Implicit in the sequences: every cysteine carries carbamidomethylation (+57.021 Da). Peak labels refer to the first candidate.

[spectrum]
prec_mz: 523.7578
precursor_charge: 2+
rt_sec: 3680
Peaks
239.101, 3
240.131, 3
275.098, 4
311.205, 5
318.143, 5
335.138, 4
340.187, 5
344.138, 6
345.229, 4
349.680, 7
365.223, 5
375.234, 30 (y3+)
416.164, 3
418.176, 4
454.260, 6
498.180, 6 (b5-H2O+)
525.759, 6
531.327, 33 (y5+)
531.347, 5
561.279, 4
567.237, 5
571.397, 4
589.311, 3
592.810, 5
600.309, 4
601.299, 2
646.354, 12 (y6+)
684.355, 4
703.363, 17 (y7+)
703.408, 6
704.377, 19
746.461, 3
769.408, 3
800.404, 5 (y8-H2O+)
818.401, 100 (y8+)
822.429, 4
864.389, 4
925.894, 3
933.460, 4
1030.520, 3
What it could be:
* DLDGDGVISR (high)
Chemical formula: C42H71N13O18 | Monoisotopic mass: 1045.5040 Da | Bond coverage: 5 of 9 | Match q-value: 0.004 | Measured neutral mass: 1045.501 Da | Termini: one end was not made by the enzyme

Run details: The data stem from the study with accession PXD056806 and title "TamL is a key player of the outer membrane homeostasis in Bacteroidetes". The sample was prepared from Flavobacterium johnsoniae. The sample: medium: CYE medium. For digestion, trypsin was used. Recorded on timsTOF Pro.